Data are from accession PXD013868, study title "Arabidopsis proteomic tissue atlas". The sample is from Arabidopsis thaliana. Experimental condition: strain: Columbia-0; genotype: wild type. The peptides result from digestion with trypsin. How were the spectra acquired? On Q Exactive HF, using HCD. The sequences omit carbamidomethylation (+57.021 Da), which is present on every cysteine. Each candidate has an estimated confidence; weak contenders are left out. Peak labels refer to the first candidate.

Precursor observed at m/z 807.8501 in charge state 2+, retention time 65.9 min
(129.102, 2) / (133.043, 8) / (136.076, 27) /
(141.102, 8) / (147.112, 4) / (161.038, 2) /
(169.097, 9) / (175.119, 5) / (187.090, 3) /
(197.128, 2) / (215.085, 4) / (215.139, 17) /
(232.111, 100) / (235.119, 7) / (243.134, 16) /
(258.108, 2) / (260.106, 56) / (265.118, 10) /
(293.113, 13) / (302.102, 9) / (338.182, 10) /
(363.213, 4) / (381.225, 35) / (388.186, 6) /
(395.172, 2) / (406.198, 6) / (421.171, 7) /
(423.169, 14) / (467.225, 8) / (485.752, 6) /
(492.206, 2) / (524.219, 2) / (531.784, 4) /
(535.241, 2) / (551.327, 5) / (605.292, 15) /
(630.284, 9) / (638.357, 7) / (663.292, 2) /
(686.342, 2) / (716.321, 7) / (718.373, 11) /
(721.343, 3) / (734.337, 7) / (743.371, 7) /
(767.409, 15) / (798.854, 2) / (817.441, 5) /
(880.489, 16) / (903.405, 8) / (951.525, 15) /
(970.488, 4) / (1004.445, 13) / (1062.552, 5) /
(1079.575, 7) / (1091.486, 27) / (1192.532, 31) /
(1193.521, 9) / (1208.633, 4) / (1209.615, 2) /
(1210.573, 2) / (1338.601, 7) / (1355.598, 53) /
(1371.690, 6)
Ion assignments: 175.119 = y1+, 338.182 = y2+, 467.225 = y3+, 630.284 = y4+, 743.371 = y5+, 903.405 = y6+, 1004.445 = y7+, 1091.486 = y8+, 1192.532 = y9+, 1355.598 = y10+, 260.106 = b2+, 423.169 = b3+, 524.219 = b4+, 133.043 = a1+, 232.111 = a2+, 395.172 = a3+, 798.854 = precursor-H2O++, 265.118 = internal YT, 293.113 = internal YE, 136.076 = imm Y
Best candidate: CVYTSTCLYEYR (prob. 0.99)
Modifications: only the fixed ones
Formula: C70H103N17O23S2
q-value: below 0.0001
Probable second peptide in the scan: EIYEQAIESGLPHK/2 at m/z 807.41, with 147.112 = y1+, 243.134 = b2+, 381.225 = y3+, 406.198 = b3+, 535.241 = b4+, 551.327 = y5+, 734.337 = b6+, 767.409 = y7+, 880.489 = y8+, 951.525 = y9+, 1208.633 = y11+, 1371.690 = y12+